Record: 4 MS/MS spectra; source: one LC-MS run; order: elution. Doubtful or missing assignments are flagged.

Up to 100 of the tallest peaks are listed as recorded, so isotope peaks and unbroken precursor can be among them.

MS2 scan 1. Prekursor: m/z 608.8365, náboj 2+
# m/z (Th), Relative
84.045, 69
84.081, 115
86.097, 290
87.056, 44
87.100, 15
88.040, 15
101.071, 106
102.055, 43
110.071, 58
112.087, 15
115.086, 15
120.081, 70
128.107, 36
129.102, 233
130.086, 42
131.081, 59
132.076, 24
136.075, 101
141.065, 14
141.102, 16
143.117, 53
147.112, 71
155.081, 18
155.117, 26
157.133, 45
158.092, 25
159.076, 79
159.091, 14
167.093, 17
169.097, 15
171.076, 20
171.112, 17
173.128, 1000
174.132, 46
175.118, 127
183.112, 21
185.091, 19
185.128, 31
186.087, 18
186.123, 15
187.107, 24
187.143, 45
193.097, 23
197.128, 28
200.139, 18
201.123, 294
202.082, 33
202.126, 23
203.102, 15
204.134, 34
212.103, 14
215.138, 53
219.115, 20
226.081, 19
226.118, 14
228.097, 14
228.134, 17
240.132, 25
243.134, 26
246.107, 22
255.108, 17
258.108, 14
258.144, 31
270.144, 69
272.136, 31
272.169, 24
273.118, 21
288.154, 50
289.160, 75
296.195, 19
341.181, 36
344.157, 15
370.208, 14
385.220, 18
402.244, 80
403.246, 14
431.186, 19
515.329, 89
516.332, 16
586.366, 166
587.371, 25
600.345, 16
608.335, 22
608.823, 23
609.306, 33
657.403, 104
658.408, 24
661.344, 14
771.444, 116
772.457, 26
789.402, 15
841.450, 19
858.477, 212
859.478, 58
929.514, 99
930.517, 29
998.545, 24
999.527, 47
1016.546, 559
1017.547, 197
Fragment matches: no ion series assigned
Sequence: none found

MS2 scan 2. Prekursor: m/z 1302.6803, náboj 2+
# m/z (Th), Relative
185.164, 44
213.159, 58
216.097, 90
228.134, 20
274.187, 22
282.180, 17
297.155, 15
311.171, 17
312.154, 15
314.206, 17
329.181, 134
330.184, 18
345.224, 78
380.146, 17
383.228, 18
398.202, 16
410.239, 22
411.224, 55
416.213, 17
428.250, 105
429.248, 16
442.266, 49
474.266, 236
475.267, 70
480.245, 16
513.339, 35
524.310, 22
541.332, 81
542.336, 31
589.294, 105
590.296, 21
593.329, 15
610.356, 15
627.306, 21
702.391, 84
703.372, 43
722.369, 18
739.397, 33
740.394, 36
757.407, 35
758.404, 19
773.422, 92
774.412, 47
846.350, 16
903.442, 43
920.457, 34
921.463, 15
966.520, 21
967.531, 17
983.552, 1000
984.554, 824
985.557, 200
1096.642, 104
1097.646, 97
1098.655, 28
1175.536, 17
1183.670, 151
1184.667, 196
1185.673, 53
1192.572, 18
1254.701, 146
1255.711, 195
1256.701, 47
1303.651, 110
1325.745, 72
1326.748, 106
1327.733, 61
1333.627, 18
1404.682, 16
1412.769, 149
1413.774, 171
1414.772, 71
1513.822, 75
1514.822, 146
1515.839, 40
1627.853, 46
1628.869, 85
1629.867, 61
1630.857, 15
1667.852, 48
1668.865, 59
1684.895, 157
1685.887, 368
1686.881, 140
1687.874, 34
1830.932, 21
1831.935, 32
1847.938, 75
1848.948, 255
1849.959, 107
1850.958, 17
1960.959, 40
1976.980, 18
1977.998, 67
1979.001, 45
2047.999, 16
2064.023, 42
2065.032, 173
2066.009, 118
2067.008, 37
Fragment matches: no ion series assigned
Sequence: no confident match

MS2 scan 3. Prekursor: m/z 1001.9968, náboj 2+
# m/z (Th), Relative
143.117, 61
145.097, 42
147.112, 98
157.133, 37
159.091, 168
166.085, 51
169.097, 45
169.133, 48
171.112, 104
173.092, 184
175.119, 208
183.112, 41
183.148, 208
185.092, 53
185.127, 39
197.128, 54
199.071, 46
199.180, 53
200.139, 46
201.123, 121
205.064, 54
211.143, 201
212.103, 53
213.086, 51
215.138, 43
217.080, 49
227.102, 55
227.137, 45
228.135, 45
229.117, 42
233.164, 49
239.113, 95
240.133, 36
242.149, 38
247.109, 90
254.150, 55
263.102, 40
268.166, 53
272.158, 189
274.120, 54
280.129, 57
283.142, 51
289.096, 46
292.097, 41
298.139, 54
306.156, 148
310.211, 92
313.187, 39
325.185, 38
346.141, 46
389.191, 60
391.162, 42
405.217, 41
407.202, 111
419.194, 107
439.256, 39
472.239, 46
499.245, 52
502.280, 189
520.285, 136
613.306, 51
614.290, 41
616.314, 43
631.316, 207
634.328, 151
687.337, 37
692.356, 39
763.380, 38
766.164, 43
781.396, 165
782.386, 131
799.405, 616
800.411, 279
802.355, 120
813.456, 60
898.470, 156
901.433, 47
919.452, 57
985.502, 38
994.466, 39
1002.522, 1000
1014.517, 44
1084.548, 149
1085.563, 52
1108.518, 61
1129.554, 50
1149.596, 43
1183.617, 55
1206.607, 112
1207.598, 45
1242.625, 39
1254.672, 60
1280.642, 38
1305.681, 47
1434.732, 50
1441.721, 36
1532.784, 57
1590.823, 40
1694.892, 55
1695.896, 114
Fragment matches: no ion series assigned
Sequence: no confident match

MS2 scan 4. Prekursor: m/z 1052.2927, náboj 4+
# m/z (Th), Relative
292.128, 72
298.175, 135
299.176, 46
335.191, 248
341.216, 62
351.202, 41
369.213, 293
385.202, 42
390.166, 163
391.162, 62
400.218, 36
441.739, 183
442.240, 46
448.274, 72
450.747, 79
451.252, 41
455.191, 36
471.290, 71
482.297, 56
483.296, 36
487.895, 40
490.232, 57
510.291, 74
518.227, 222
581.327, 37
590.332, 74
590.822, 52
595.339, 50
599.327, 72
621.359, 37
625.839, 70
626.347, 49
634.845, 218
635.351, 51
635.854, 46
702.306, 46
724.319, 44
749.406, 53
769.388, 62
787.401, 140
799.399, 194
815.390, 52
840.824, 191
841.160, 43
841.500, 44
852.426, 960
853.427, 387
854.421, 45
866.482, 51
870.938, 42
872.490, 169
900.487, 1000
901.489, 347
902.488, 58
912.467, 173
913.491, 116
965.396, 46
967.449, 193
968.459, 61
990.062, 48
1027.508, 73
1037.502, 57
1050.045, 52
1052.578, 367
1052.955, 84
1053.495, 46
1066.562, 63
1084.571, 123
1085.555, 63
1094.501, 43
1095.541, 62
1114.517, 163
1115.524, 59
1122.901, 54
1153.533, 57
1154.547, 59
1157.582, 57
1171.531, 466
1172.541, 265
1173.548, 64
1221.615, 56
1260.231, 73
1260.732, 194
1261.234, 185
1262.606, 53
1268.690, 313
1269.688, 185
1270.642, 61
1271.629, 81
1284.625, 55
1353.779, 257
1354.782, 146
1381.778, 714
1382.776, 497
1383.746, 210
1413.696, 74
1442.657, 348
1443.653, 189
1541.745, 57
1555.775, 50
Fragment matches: no ion series assigned
Sequence: unassigned

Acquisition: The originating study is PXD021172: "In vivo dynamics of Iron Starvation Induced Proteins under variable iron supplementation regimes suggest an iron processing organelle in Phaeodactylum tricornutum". Species sampled: Phaeodactylum tricornutum. Experimental condition: material: cells. The digest was prepared with trypsin. Note that the instrument was Q Exactive Plus.